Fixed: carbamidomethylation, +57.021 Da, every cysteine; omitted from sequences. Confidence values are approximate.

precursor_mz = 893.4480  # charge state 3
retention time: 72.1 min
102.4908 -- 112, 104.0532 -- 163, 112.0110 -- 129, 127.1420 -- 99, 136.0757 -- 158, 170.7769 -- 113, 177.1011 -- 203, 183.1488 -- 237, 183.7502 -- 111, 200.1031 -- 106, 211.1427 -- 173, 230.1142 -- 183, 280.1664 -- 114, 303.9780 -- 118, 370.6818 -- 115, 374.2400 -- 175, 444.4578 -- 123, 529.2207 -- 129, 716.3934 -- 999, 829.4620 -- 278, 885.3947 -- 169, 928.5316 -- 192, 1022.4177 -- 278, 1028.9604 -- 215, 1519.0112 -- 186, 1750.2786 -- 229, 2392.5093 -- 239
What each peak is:
y_3: 374.2400
y_7: 716.3934
y_8: 829.4620
y_9: 928.5316
b_5: 529.2207
b_9: 1022.4177
internal PI-CO: 183.1488
internal QA: 200.1031
internal PI: 211.1427
M immonium: 104.0532
Y immonium: 136.0757
Suggested sequence: NGEDLYCAVPISMTQAVLGGEVNIK (prob. 0.90)
Modified residues: only the fixed ones
Elemental formula: C115H188N30O39S2
Monoisotopic mass: 2677.3091 Da
Mass error: +4.9 ppm
Intensity explained: 54%
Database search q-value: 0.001
Source protein: Chaperone protein DnaJ (dnaJ, S5ZPD9)
Residues: 275-299

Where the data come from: Proteins were cut into peptides with trypsin. Instrument of acquisition: Q Exactive.